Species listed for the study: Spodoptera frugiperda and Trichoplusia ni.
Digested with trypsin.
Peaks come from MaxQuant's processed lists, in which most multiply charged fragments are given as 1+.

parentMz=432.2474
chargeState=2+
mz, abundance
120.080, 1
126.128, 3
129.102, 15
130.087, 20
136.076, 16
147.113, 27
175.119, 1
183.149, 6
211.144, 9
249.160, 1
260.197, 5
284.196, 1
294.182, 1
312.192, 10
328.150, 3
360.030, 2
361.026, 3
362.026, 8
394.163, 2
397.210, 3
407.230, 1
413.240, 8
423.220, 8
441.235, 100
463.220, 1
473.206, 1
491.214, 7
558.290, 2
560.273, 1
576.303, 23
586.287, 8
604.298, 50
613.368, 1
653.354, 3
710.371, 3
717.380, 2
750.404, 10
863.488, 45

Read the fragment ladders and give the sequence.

For precursor m/z 432.2474 and charge 2+: neutral mass 862.480 Da.

y series, read from the C-terminus, beginning at water plus a proton (19.018):
y1 147.113: +128.095 = K
y2 260.197: +113.084 = L/I
y ion 653.354: +393.157 = an unread stretch
y ion 750.404: +97.050 = P
MH+ exceeds the last y ion by 113.08, corresponding to L/I

b-ion series, N-terminus onward, starting at 1.007 (a proton):
b2 211.144: +210.137 = a gap, perhaps L/I + P
b3 312.192: +101.048 = T
b4 441.235: +129.043 = E
b5 604.298: +163.063 = Y
b6 717.380: +113.082 = L/I
Going from the last b ion to the whole peptide (MH+ minus water): 128.10 = K

The peptide IPTEYLK is the match, with a theoretical mass of 862.480 Da. The ladders do not distinguish L from I.

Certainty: 98%
Assigned peaks: 129.102 y1-18 | 130.087 y1-17 | 136.076 immonium Y | 147.113 y1 | 183.149 a2 | 211.144 b2 | 260.197 y2 | 284.196 a3 | 294.182 b3-18 | 312.192 b3 | 328.150 internal PTE | 394.163 internal TEY | 413.240 a4 | 423.220 b4-18 | 441.235 b4 | 491.214 internal PTEY | 576.303 a5 | 586.287 b5-18 | 604.298 b5 | 653.354 y5 | 717.380 b6 | 750.404 y6 | 863.488 p